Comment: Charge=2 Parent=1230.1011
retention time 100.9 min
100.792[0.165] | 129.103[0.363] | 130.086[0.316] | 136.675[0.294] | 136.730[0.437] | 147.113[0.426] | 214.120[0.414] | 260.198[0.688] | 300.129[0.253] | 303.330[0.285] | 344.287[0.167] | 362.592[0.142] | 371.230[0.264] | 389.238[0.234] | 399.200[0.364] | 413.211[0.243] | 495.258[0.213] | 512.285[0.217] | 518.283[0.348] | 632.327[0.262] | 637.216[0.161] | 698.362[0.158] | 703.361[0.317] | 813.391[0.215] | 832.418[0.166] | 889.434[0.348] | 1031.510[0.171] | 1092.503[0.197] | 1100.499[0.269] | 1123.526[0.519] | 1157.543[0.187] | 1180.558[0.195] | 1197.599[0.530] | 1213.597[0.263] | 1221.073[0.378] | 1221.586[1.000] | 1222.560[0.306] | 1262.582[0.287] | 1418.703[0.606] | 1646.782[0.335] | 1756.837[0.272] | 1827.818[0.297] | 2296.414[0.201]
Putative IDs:
#1 VNGQLWDLDRPFEGEANEEIK, 0.99
Modified residues: none
Theoretical neutral mass: 2458.1765 Da
Intensity explained: 74%
Backbone bonds with an ion: 16 of 20
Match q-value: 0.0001
Observed mass: 2458.188 Da
Residues whose order the peaks leave open: G3-Q4, L8-D9, P11-E13
Interpreted peaks: y1-H2O at 129.10, y1-NH3 at 130.09, y1 at 147.11, b2 at 214.12, y2 at 260.20, internal-NGQ at 300.13, y3-H2O at 371.23, y3 at 389.24, b4 at 399.20, b5-NH3 at 495.26, b5 at 512.29, y4 at 518.28, y5 at 632.33, b6 at 698.36, y6 at 703.36, b7 at 813.39, y7 at 832.42, y8 at 889.43, b19(2+) at 1100.50, y19(2+) at 1123.53, y20(2+) at 1180.56, b10 at 1197.60, prec-H2O(2+) at 1221.07, prec-NH3(2+) at 1221.59, y11 at 1262.58, y12 at 1418.70, y14 at 1646.78, b15 at 1756.84

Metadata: The protease here was trypsin. Which fragmentation method? HCD.